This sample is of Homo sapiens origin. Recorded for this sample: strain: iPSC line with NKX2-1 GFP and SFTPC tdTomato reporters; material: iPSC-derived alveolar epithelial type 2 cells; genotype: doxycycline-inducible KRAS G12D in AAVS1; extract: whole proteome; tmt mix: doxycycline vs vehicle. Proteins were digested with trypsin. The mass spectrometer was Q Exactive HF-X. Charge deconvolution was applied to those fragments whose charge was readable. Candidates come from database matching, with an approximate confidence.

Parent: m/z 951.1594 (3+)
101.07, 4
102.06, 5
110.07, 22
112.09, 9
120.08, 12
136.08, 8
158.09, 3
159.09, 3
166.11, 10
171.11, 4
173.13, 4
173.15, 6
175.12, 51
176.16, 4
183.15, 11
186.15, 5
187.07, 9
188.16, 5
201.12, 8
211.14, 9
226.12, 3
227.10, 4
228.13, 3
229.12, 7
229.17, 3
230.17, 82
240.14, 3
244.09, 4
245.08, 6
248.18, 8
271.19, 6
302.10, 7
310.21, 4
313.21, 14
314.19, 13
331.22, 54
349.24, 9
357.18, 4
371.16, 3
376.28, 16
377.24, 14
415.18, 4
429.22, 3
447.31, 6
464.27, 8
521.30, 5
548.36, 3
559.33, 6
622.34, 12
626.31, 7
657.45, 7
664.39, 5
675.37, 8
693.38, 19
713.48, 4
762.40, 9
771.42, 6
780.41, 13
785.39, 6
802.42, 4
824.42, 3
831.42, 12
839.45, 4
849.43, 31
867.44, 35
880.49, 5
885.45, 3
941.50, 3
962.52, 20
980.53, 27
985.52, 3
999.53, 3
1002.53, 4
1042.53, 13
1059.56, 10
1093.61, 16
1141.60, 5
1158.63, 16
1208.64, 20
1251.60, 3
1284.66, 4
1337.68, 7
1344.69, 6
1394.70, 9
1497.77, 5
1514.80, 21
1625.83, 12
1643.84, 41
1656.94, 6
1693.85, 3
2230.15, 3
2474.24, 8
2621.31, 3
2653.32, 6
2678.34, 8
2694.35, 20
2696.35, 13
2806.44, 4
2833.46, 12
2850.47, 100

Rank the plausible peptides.
(tmt)-FSGTASSIIDEGLGEVGTVNEIDRR
Confidence: very strong, 99%

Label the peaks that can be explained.
immonium E 102.06, immonium R-NH3 112.09, immonium F 120.08, y_1-NH3 158.09, y_2++ 166.11, internal-GL 171.11, internal-SI-CO 173.13, y_1 175.12, internal-EG 187.07, internal-SI 201.12, internal-GLG 228.13, internal-ID 229.12, cleaved tag 230.17, internal-NE 244.09, internal-DE 245.08, internal-DEG 302.10, y_2-H2O 313.21, y_2-NH3 314.19, y_2 331.22, a_1 349.24, internal-NEI 357.18, b_1 377.24, internal-IDEG 415.18, y_3-NH3 429.22, b_2 464.27, b_3 521.30, y_4 559.33, b_4 622.34, b_5-H2O 675.37, b_5 693.38, b_6-H2O 762.40, b_6 780.41, y_6-NH3 785.39, y_6 802.42, a_7 839.45, b_7-H2O 849.43, b_7 867.44, b_8-H2O 962.52, b_8 980.53, y_8-NH3 985.52, y_8 1002.53, y_9-NH3 1042.53, y_9 1059.56, b_9 1093.61, y_10-NH3 1141.60, y_10 1158.63, b_10 1208.64, b_11 1337.68, y_12 1344.69, b_12 1394.70, y_14-NH3 1497.77, y_14 1514.80, y_15-H2O 1625.83, y_15 1643.84, b_15 1693.85, y_21 2230.15

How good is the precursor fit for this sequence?
Referenced to the computed m/z of 951.1593, the error is +0.1 ppm.

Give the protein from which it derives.
Versican core protein (VCAN, P13611), residues 2033 to 2057.

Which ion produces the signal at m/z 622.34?
That's b_4 at m/z 622.34, in other words the first 4 residues (FSGT), charge 1+.

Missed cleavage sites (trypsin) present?
Missed cleavages: 1; C-terminal to R24.